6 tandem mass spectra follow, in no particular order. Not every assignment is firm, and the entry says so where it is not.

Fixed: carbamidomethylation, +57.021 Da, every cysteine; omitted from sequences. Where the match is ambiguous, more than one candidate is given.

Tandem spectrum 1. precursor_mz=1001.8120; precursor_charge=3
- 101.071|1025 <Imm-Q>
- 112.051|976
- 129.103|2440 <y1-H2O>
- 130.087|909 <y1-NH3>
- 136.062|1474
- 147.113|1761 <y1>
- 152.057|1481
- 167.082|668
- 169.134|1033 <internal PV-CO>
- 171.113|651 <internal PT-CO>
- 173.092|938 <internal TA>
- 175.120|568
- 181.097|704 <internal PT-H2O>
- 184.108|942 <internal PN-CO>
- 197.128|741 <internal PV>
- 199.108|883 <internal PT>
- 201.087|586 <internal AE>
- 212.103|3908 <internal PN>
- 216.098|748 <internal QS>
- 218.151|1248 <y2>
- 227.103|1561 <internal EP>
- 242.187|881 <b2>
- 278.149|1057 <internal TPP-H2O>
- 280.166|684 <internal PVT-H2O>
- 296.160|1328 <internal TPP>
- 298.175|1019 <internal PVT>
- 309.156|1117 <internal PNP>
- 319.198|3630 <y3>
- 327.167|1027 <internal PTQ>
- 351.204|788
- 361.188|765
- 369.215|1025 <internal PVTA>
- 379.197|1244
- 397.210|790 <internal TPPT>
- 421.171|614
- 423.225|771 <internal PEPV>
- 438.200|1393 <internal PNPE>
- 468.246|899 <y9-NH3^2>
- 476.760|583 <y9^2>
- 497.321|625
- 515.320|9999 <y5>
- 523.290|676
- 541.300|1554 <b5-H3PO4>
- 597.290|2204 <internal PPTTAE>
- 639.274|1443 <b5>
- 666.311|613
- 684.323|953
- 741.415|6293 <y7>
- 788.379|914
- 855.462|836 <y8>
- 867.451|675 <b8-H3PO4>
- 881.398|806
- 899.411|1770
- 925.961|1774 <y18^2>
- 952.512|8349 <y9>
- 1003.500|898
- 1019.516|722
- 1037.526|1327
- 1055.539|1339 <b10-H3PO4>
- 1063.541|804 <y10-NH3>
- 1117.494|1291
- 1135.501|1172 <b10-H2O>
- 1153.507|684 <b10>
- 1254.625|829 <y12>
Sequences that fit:
1. KLS(ph)TEPTQSTPPTTAESSQPNPEPVTAK: likely
2. KLST(ph)EPTQSTPPTTAESSQPNPEPVTAK: long shot
Measured neutral mass: 3002.414 Da

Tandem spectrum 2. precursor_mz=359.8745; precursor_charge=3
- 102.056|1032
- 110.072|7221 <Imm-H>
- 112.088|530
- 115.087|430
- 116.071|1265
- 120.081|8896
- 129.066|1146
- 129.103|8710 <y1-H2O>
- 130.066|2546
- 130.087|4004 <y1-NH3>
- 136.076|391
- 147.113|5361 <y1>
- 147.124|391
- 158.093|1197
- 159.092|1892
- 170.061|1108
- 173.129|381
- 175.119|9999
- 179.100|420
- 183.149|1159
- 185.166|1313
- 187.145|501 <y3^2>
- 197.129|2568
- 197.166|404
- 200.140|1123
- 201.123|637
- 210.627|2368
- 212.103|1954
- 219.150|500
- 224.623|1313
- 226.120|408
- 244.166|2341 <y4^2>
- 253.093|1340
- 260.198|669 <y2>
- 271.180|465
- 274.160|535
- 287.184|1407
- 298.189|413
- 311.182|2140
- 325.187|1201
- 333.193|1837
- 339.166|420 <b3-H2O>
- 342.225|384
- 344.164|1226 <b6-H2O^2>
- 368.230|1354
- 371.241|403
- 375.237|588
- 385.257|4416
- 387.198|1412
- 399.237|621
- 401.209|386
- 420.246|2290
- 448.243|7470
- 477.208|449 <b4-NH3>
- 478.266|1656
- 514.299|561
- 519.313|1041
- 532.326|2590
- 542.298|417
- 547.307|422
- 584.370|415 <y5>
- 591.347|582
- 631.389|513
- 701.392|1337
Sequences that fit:
1. QLDHPNIIK: near certain
Bond coverage: 5 of 8 | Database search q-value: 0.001 | Measured neutral mass: 1076.602 Da

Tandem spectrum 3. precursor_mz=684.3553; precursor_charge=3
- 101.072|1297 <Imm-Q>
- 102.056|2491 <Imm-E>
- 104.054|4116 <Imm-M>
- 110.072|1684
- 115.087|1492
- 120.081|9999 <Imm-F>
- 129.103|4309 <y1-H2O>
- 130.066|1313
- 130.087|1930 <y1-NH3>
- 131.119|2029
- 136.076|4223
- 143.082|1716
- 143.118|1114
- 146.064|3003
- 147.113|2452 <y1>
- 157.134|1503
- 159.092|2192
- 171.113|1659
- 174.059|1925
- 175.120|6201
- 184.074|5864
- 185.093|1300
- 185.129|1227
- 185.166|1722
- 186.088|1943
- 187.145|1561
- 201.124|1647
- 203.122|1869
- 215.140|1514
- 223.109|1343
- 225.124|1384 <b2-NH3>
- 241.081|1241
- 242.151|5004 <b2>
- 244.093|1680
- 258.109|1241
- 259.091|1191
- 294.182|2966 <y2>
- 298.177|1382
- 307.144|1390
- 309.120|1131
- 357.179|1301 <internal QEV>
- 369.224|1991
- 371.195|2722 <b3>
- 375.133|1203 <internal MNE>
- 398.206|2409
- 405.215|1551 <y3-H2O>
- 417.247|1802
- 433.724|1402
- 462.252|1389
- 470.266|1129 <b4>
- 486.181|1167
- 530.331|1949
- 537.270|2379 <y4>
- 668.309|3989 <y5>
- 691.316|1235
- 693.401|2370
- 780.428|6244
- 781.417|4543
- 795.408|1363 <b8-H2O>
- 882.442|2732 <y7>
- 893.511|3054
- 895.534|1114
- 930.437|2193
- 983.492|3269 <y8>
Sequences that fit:
1. IQEVGQGTAALTTLMNEFK: near certain
Bond coverage: 9 of 18 | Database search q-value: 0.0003 | Measured neutral mass: 2050.044 Da

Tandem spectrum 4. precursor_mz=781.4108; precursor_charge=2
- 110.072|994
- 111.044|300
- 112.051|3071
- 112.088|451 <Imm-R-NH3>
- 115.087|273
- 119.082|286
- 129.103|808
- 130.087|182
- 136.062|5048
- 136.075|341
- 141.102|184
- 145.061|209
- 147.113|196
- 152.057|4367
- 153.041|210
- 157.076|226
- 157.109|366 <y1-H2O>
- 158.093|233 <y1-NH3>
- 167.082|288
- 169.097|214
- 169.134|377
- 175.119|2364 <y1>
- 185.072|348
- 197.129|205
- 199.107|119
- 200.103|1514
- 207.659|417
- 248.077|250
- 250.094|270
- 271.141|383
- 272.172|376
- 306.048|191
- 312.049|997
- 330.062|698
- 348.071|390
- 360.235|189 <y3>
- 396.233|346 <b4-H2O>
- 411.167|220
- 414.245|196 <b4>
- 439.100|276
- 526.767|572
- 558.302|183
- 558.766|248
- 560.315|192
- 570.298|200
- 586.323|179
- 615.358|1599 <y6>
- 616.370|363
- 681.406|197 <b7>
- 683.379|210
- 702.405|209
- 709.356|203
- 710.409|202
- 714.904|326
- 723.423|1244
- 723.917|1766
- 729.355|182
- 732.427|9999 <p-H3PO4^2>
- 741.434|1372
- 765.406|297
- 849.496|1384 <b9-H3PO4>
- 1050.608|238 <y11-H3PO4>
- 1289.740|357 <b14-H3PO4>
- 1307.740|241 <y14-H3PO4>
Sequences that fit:
1. RVASPAVVS(ph)PGTGKR: very likely
Bond coverage: 5 of 14 | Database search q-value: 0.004 | Measured neutral mass: 1560.807 Da

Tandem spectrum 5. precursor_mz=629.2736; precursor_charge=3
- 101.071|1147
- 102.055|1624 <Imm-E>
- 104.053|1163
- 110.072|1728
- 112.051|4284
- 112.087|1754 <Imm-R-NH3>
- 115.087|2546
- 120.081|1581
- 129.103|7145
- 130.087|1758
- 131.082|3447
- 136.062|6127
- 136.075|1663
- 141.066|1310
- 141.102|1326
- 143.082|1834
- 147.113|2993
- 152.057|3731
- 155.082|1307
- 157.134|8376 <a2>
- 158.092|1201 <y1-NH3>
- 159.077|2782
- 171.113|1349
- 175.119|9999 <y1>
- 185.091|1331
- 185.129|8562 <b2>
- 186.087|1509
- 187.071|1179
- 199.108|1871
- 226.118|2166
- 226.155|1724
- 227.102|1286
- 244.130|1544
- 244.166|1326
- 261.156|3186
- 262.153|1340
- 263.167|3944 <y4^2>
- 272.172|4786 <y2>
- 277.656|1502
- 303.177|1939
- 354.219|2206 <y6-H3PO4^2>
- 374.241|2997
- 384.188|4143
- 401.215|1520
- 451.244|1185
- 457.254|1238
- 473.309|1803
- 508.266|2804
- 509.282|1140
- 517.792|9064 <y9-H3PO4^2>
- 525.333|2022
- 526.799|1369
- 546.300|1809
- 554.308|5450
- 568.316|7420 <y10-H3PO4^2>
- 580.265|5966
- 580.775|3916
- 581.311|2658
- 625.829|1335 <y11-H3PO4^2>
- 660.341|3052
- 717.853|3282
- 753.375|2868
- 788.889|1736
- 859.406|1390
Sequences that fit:
1. LAADS(ph)DTPTELS(ph)PRPR: very likely
Bond coverage: 4 of 15 | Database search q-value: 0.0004 | Measured neutral mass: 1884.799 Da

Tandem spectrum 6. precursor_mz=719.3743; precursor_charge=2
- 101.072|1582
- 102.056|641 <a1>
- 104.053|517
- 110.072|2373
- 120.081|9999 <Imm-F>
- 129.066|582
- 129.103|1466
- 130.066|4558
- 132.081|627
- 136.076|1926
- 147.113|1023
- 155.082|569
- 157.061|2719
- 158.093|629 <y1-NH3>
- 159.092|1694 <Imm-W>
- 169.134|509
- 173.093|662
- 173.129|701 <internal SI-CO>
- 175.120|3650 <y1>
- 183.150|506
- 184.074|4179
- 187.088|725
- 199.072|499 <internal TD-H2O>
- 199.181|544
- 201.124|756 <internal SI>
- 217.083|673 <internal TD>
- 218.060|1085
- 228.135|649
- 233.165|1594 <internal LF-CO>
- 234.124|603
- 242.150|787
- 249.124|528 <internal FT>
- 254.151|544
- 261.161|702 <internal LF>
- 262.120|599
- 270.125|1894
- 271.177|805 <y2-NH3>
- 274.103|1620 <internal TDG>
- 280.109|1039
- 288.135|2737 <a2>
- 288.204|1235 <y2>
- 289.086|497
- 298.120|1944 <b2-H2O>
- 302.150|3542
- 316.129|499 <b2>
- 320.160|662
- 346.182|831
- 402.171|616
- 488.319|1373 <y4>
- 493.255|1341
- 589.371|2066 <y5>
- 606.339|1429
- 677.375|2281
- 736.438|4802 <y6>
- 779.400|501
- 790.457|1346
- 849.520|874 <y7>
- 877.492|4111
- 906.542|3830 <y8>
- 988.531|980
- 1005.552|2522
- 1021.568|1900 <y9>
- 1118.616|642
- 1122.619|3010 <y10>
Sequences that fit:
1. EWTDGLFTSILR: near certain
Bond coverage: 9 of 11 | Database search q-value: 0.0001 | Measured neutral mass: 1436.734 Da

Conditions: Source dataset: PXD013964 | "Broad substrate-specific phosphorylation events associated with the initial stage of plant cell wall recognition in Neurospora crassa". The biological source of the sample is Neurospora crassa. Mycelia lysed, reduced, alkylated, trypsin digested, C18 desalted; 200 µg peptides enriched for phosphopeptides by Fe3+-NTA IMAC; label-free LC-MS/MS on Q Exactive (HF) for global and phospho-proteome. The protein sample was treated with trypsin for digestion.